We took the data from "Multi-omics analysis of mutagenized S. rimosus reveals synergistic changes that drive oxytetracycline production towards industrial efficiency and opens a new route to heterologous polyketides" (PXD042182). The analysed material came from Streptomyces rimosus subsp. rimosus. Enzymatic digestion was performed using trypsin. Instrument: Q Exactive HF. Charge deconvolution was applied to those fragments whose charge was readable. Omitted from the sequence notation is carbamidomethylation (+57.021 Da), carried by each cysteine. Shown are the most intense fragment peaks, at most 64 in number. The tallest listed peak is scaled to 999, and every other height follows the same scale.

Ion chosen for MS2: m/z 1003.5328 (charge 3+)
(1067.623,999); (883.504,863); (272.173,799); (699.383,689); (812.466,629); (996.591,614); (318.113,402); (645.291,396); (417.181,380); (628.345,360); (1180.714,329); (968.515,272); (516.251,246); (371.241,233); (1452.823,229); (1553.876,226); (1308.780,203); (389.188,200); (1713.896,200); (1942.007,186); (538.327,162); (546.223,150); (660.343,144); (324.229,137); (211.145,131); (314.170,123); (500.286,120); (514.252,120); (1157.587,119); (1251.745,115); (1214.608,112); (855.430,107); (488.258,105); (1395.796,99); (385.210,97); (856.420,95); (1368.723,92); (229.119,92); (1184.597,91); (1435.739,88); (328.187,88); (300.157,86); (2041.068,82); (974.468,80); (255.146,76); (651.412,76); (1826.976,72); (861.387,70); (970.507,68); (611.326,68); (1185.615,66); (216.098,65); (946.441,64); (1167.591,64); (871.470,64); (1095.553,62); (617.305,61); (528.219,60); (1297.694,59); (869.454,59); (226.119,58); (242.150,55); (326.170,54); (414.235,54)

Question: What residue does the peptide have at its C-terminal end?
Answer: R, arginine.

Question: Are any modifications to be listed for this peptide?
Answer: No, none to report.

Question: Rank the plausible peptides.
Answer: AMDVVEPLIVDLCTGSGAIALALAQEVPR
Confidence in the match: very high
Could also be: none

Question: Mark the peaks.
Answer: 272.173 -> y_2, 371.241 -> y_3, 500.286 -> y_4, 628.345 -> y_5, 699.383 -> y_6, 812.466 -> y_7, 883.504 -> y_8, 996.591 -> y_9, 1067.623 -> y_10, 1180.714 -> y_11, 1251.745 -> y_12, 1308.780 -> y_13, 1395.796 -> y_14, 1452.823 -> y_15, 1553.876 -> y_16, 1713.896 -> y_17, 1826.976 -> y_18, 1942.007 -> y_19, 2041.068 -> y_20, 318.113 -> b_3, 417.181 -> b_4, 516.251 -> b_5, 645.291 -> b_6, 855.430 -> b_8, 968.515 -> b_9, 255.146 -> y_2-NH3, 611.326 -> y_5-NH3, 389.188 -> a_4, 488.258 -> a_5, 211.145 -> internal-PL, 216.098 -> internal-SGA, 229.119 -> internal-VE, 242.150 -> internal-GAI, 314.170 -> internal-DVV, 324.229 -> internal-PLI, 326.170 -> internal-VEP, 328.187 -> internal-VVE, 538.327 -> internal-PLIVD, 651.412 -> internal-PLIVDL

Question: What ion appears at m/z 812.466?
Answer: m/z 812.466 represents y_7, namely the last 7 residues (LAQEVPR), charge 1+.

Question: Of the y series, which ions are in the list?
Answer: y2, y3, y4, y5, y6, y7, y8, y9, y10, y11, y12, y13, y14, y15, y16, y17, y18, y19 and y20.

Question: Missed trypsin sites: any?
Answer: Zero.

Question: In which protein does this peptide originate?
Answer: Release factor glutamine methyltransferase (prmC2, A0ABY3YY74), residues 126 to 154.